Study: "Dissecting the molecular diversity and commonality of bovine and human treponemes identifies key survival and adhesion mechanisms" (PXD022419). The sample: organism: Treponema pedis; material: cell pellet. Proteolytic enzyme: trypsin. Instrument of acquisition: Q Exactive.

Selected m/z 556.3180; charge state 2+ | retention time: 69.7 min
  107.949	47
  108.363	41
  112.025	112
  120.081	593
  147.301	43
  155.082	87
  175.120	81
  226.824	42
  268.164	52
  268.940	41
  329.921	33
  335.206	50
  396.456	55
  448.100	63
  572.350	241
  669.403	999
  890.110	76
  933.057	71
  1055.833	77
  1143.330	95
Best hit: [Gln->pyro-Glu]-QAFIPGILNR
How sure: good, 90%
Other candidates: none found
Mods: cyclisation to pyroglutamate on the N-terminus | Chemical formula: C52H82N14O13 | Monoisotopic mass: 1110.6186 Da | Error: +2.6 ppm | Cleavages seen: 3 of 9 | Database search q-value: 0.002 | From protein: Uncharacterized protein (TPE_2547, S6A962) | Precursor neutral mass: 1110.621 Da
Fragment matches: 120.081 F immonium, 155.082 a2, 175.120 y1, 268.164 internal IPG, 335.206 y6++, 572.350 y5, 669.403 y6